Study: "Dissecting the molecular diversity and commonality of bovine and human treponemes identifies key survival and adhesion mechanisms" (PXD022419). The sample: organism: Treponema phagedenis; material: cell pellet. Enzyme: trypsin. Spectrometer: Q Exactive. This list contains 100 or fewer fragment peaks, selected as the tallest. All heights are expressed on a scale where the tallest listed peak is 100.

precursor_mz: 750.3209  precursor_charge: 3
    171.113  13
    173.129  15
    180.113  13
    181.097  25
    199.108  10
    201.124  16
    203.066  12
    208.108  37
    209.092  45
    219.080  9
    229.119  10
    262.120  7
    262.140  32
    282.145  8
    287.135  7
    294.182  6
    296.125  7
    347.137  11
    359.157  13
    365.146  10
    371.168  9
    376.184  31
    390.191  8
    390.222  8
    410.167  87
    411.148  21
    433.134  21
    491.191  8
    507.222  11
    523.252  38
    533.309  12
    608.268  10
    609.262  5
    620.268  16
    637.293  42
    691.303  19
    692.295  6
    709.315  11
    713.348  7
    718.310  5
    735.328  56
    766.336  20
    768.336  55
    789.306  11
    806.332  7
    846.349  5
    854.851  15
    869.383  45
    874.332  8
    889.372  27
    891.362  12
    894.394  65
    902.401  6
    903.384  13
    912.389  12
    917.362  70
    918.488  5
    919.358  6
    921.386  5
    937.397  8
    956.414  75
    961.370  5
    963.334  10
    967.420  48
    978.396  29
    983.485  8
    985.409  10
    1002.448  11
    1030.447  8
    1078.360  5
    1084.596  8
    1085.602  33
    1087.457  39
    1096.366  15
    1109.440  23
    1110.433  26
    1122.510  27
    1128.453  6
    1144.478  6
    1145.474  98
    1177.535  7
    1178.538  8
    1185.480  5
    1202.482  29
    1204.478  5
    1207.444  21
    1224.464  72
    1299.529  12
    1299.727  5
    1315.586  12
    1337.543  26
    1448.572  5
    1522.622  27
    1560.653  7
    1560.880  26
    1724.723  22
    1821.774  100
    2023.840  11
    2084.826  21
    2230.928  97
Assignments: 262.140 y2 +DK, 376.184 y3 +N, 523.252 y4 +F, 637.293 y5 +N, 768.336 y6 +M, 869.383 y7 +T, 956.414 y8 +S, 1087.457 y9 +M, 1224.464 y10 +D[Cation:Na], 1337.543 y11 +I, 1522.622 y13 +GQ, 1724.723 y15 +TT, 1821.774 y16 +P, 2023.840 y18 +SD, 359.157 y3-NH3, 620.268 y5-NH3, 1207.444 y10-NH3, 1448.572 y12-NH3, 208.108 b2-H2O, 209.092 b2-NH3, 296.125 b3-NH3, 410.167 b4-H2O, 411.148 b4-NH3, 507.222 b5-H2O, 608.268 b6-H2O, 709.315 b7-H2O, 766.336 b8-H2O, 894.394 b9-H2O, 1144.478 b11-H2O, 1145.474 b11-NH3, 2084.826 b19-H2O, 171.113 int PT-CO, 181.097 int PT-H2O, 199.108 int PT, 203.066 int SD, 219.080 int MS, 262.120 int NF, 287.135 int TGQ, 347.137 int TMN, 491.191 int NFND
Best match: QPSDPTTGQIDMSTMNFNDK, carrying a sodium ion in place of a proton (+21.982 Da) at an undetermined site, probability 90%